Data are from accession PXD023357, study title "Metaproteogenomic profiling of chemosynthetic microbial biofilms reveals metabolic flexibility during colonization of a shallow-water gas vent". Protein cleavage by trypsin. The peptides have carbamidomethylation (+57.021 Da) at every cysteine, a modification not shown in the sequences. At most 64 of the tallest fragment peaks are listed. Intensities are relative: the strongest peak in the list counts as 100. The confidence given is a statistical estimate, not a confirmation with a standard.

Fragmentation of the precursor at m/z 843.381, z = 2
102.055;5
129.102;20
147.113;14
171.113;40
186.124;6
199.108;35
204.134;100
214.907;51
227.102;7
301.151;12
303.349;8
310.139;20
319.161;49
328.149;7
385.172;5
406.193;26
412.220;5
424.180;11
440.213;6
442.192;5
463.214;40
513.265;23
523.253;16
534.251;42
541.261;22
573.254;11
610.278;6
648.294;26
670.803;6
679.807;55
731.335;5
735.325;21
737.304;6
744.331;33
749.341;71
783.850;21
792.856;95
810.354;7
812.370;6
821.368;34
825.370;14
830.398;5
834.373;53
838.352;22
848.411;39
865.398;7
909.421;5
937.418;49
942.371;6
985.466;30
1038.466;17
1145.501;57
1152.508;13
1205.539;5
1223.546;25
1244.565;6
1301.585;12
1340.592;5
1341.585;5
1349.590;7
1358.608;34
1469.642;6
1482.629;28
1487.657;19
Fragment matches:
m/z 147.113: y1 +K
m/z 204.134: y2 +G
m/z 319.161: y3 +N(+0.98)
m/z 406.193: y4 +S
m/z 463.214: y5 +G
m/z 534.251: y6 +A
m/z 648.294: y7 +N
m/z 749.341: y8 +T
m/z 848.411: y9 +V
m/z 985.466: y10 +H
m/z 1145.501: y11 +C
m/z 573.254: y11++
m/z 1244.565: y12 +V
m/z 1301.585: y13 +G
m/z 1358.608: y14 +G
m/z 679.807: y14++
m/z 1487.657: y15 +E
m/z 744.331: y15++
m/z 792.856: y16++ +P
m/z 199.108: b2 +TP
m/z 328.149: b3 +E
m/z 385.172: b4 +G
m/z 442.192: b5 +G
m/z 541.261: b6 +V
m/z 838.352: b8 +CH
m/z 937.418: b9 +V
m/z 1038.466: b10 +T
m/z 1152.508: b11 +N
m/z 1223.546: b12 +A
m/z 1482.629: b15 +GSN(+0.98)
m/z 129.102: y1-H2O
m/z 186.124: y2-H2O
m/z 301.151: y3-H2O
m/z 731.335: y8-H2O
m/z 830.398: y9-H2O
m/z 1340.592: y14-H2O
m/z 1341.585: y14-NH3
m/z 670.803: y14-H2O++
m/z 1469.642: y15-H2O
m/z 735.325: y15-H2O++
m/z 783.850: y16-H2O++
m/z 310.139: b3-H2O
m/z 424.180: b5-H2O
m/z 523.253: b6-H2O
m/z 1205.539: b12-H2O
m/z 1349.590: b14-H2O
m/z 171.113: a2
m/z 513.265: a6
m/z 810.354: a8
m/z 909.421: a9
m/z 834.373: precursor-H2O++
m/z 227.102: int PE
m/z 440.213: int PEGGV
m/z 102.055: imm(E)
Best candidate: TPEGGVCHVTNAGSN(+0.98)GK
ID confidence: 99%
Intensity explained: 90%; Backbone bonds with an ion: 16 of 16; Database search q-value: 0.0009; Neutral mass: 1684.747 Da; Order not fixed by the main ion series: none